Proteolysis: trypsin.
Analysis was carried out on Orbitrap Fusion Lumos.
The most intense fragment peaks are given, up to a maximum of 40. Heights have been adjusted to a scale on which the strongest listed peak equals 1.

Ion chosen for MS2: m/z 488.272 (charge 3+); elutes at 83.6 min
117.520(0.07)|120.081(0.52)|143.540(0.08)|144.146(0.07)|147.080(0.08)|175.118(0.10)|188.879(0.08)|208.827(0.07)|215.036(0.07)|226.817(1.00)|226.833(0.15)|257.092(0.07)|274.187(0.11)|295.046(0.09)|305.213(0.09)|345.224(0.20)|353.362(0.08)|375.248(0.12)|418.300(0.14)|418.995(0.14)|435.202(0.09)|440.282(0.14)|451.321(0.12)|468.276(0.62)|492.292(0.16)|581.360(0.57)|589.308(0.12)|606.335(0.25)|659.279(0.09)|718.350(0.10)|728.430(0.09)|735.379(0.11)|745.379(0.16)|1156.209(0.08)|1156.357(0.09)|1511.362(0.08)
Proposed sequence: (+304.21)-YLFENFAVR
ID confidence: very high, 99%
Elemental formula: C64[13C]7H104N14[15N]2O17; Calculated mass: 1461.7941 Da; Matched intensity: 51%; Bond coverage: 8 of 8; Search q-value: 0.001; Observed mass: 1461.794 Da
Interpreted peaks:
- 120.081: imm. F
- 175.118: y1
- 274.187: y2
- 305.213: cleaved tag
- 345.224: y3
- 440.282: a1
- 468.276: b1
- 492.292: y4
- 581.360: b2
- 589.308: y5-NH3
- 606.335: y5
- 718.350: y6-NH3
- 728.430: b3
- 735.379: y6